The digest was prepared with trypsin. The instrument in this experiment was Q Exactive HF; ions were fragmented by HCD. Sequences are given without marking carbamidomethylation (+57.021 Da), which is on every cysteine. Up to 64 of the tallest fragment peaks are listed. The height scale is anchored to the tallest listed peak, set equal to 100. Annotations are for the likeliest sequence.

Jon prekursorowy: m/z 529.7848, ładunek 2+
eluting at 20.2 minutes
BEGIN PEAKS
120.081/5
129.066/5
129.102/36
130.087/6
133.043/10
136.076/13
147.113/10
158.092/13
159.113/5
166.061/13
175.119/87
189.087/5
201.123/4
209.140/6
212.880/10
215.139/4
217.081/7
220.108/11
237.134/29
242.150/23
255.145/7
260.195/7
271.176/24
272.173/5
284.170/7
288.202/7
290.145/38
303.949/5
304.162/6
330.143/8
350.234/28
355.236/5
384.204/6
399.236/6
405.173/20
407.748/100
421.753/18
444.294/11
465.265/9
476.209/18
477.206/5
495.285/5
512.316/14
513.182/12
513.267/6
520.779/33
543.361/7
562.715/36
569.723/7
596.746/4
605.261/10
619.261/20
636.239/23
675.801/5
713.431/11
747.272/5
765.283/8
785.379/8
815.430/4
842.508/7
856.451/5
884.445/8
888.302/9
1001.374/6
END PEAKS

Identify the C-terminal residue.
Arginine (R)

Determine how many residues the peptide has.
Number of residues: 9.

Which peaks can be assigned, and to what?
{"y(1)": 175.119, "y(4)": 444.294, "y(5)": 543.361, "y(6)²⁺": 350.234, "y(7)²⁺": 407.748, "y(8)²⁺": 465.265, "b(7)": 785.379, "b(8)": 884.445, "y(1)-NH3": 158.092, "y(7)-NH3²⁺": 399.236, "a(2)": 217.081, "a(8)": 856.451, "prec-H2O²⁺": 520.779}

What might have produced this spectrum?
EDDRVGLVR - near certain

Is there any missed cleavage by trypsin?
1 found, after R4.

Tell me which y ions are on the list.
y1, y4, y5, y6, y7 and y8.

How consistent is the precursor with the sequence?
The m/z should be 529.7831 in theory, so the error is +3.2 ppm.

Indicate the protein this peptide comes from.
Cation-independent mannose-6-phosphate receptor (IGF2R, P11717), residues 2447 to 2455.